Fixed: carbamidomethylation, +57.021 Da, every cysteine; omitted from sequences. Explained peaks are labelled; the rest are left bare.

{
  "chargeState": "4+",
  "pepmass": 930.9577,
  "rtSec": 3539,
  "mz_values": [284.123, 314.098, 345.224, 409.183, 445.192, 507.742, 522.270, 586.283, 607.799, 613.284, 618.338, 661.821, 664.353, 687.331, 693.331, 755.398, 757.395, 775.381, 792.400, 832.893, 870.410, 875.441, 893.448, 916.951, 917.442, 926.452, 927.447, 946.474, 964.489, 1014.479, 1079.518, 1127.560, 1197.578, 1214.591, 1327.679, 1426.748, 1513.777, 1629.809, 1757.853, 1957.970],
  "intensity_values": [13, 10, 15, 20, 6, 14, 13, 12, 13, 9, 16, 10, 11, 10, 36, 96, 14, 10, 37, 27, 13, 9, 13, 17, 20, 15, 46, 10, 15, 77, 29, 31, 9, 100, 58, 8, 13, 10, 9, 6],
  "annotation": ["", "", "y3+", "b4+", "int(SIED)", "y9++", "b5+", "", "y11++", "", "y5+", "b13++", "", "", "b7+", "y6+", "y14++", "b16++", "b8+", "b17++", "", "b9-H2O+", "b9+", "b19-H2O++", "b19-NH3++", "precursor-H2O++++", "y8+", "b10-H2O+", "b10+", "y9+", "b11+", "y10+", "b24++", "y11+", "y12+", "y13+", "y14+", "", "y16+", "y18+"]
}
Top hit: HVGDLGNVTADKDGVADVSIEDSVISLSGDHCIIGR
How sure: 99%
Theoretical neutral mass: 3719.8061 Da; Explained intensity: 90%; Protein: Superoxide dismutase [Cu-Zn] (SOD1, P00441); Position in protein: 81-116; Species: Homo sapiens; Residues the ladder does not order: H1-D4, G6-N7, K12-D13, G14-A16, S19-I20, E21-D22, G29-D30, C32-I33, I34-R36

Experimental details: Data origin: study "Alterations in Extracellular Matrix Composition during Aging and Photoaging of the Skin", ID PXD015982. Sample origin: Homo sapiens. Experimental condition: material: skin, forearm (sun-exposed); extract: cellular fraction (NaCl/CHAPS). Protein cleavage by trypsin. The experiment used LTQ Orbitrap Velos as its mass spectrometer.